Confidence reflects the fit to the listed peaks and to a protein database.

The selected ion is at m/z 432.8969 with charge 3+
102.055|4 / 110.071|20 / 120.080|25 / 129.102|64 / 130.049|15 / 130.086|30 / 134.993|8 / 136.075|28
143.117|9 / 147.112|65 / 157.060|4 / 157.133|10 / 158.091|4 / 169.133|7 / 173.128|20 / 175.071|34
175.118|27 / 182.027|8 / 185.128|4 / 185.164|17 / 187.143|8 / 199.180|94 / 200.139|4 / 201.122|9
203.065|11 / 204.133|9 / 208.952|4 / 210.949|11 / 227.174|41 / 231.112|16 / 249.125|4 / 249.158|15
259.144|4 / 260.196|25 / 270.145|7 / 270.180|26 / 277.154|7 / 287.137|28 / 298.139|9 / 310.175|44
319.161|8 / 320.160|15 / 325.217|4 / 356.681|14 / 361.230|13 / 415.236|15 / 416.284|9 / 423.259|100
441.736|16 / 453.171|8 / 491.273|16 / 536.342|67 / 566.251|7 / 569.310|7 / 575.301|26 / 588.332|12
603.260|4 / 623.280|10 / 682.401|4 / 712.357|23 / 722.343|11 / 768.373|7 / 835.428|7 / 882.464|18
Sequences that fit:
#1 DSIVGLHGEELK - confident, 99%
Modifications: none; Elemental formula: C56H93N15O20; Monoisotopic mass: 1295.6721 Da; Share of listed intensity explained: 34%; Backbone bonds with an ion: 7 of 11; Observed mass: 1295.669 Da
Assigned peaks:
102.06 → imm(E)
110.07 → imm(H)
129.10 → y1-H2O
130.09 → y1-NH3
147.11 → y1
175.07 → a2
203.07 → b2
260.20 → y2
270.18 → internal IVG
298.14 → b3-H2O
356.68 → y6++
441.74 → y8++
453.17 → internal HGEE
491.27 → y9++
575.30 → y5
712.36 → y6
882.46 → y8

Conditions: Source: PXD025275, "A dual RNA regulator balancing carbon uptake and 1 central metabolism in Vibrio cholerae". The specimen is from Vibrio cholerae O1 biovar El Tor str. N16961. Sample details: material: cell lysate immunoprecipitate; genotype: wild type with SPA-tagged vcdP over-expression plasmid; treatment: anti-FLAG pull-down; medium: LB; time: mid-log phase. The proteins had been digested by trypsin. Fragmentation was carried out by HCD, with Q Exactive Plus as the instrument.